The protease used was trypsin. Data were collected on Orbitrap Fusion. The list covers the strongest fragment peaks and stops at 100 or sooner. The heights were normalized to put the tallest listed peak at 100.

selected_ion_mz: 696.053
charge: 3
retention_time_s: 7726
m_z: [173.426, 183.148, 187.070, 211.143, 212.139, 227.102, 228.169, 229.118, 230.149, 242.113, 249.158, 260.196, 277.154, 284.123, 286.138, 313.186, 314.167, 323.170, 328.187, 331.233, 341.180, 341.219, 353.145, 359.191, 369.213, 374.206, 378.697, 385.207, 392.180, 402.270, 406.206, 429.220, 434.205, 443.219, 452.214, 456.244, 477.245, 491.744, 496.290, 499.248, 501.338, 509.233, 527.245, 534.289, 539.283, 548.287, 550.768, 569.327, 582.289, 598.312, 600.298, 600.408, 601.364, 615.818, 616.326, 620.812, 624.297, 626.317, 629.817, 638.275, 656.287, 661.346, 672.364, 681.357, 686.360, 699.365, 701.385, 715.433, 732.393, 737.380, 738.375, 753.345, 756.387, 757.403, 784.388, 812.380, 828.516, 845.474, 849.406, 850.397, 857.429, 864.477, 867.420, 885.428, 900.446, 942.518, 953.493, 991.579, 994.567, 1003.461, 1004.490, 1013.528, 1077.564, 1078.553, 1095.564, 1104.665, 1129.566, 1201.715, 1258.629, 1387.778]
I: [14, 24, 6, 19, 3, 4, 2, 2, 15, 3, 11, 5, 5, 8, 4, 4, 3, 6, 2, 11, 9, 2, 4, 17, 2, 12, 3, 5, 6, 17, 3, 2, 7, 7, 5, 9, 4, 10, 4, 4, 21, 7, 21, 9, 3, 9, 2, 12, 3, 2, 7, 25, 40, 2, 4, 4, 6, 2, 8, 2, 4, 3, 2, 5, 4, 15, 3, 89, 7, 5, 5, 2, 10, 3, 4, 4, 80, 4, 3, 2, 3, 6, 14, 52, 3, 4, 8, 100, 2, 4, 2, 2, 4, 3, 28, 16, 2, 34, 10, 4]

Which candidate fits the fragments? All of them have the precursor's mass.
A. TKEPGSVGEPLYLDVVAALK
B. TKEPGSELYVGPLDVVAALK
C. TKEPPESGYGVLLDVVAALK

Answer: A

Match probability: 99%
Labelled peaks: y(2) 260.196; y(3) 331.233; y(4) 402.270; y(5) 501.338; y(6) 600.408; y(7) 715.433; y(8) 828.516; y(9) 991.579; y(9)^2 496.290; y(10) 1104.665; y(11) 1201.715; y(11)^2 601.364; y(13) 1387.778; y(17)^2 864.477; b(2) 230.149; b(3) 359.191; b(4) 456.244; b(6) 600.298; b(7) 699.365; b(8) 756.387; b(8)^2 378.697; b(9) 885.428; b(9)^2 443.219; b(10)^2 491.744; b(11) 1095.564; b(11)^2 548.287; b(12) 1258.629; b(12)^2 629.817; b(13)^2 686.360; b(2)-H2O 212.139; b(3)-H2O 341.180; b(6)-H2O 582.289; b(7)-H2O 681.357; b(8)-H2O 738.375; b(9)-H2O 867.420; b(11)-H2O 1077.564; b(11)-H2O^2 539.283; b(12)-H2O^2 620.812; a(9) 857.429; internal PL-CO 183.148; internal GE 187.070; internal PL 211.143; internal EP 227.102; internal LD 229.118; internal PGS 242.113; internal LY-CO 249.158; internal LY 277.154; internal EPG 284.123; internal VGE 286.138; internal LDV 328.187; internal VVAA 341.219; internal PLY 374.206; internal DVVA 385.207; internal YLD 392.180; internal PGSVGE 527.245; internal PLYLDV 701.385